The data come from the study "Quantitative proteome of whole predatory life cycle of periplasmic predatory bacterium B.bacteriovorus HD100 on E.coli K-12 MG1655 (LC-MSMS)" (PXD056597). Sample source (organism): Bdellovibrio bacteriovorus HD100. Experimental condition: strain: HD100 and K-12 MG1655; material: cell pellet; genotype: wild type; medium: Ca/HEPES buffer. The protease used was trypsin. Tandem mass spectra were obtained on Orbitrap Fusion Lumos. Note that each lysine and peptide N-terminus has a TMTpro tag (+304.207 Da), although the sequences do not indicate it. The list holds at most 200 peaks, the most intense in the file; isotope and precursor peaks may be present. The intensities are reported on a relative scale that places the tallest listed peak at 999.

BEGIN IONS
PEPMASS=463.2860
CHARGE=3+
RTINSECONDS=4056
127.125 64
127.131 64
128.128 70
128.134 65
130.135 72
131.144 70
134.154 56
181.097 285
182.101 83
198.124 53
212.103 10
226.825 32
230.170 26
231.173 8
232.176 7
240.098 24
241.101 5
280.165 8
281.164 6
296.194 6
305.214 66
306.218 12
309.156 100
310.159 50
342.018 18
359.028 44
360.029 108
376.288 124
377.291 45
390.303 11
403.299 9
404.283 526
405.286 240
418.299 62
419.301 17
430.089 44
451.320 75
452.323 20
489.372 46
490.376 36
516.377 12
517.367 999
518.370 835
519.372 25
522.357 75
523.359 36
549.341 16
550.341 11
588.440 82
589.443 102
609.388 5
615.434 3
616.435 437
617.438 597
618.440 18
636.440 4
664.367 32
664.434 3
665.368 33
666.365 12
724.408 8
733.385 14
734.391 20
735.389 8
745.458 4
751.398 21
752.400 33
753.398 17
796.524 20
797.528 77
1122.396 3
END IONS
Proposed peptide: LVFDGTK - medium, 80%; alternatively something unlisted - very low, 20%
Observed mass: 1386.836 Da
Explained peaks: 451.32 y1, 609.39 y3, 724.41 y4, 418.30 b1, 517.37 b2, 664.43 b3, 296.19 y3-H2O 2+, 390.30 a1, 489.37 a2, 636.44 a3, 305.21 cleaved tag, 127.13 reporter, 127.13 reporter, 128.13 reporter, 128.13 reporter, 130.14 reporter, 131.14 reporter, 134.15 reporter, 306.22 cleaved tag isotope, 419.30 b1 isotope, 452.32 y1 isotope